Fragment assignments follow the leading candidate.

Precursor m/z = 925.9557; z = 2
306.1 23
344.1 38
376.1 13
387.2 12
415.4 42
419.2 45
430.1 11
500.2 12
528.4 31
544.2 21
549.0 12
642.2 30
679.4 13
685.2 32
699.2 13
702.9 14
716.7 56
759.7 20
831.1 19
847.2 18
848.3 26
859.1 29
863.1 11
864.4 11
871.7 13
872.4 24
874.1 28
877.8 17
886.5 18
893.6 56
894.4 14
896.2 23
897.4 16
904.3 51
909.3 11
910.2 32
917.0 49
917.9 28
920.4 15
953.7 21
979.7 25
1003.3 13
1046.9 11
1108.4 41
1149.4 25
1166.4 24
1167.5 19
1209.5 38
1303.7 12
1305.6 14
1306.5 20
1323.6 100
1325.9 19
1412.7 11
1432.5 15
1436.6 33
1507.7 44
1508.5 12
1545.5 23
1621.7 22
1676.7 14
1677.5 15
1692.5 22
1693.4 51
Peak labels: 1323.6 y10, 716.7 b10++, 917.0 p-H2O++, 419.2 y3, 1507.7 y12, 415.4 b2, 1108.4 y8, 344.1 b1, 1209.5 y9, 1436.6 y11, 685.2 y5, 528.4 b3, 642.2 b4, 848.3 y6, 872.4 b6, 1166.4 b8, 306.1 y2, 1306.5 y10-NH3, 1167.5 b8 isotope, 1432.5 b10, 1677.5 b12 isotope, 1676.7 b12, 1305.6 y10-H2O, 1003.3 b7, 1508.5 y12 isotope, 500.2 a3, 387.2 a2, 1303.7 b9
Candidate: [+229.1629]-NAINTEMYHEIMR
Confidence: confident, 99%
Mods: a TMT 6/10/11-plex tag on the N-terminus; Formula: C76[13C]4H128N21[15N]O24S2; Error: -2.7 ppm; Backbone bonds with an ion: 12 of 12; Source protein: Enoyl-CoA delta isomerase 2 (ECI2, O75521); Position in protein: 162-174; Precursor neutral mass: 1849.897 Da

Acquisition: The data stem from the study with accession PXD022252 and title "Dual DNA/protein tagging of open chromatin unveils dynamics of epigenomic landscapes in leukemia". The origin of the sample is Homo sapiens. Protein digestion was performed with trypsin. MS instrument: LTQ Orbitrap | fragmentation: CID. Fragments were measured at unit resolution, so match them within 0.5 m/z.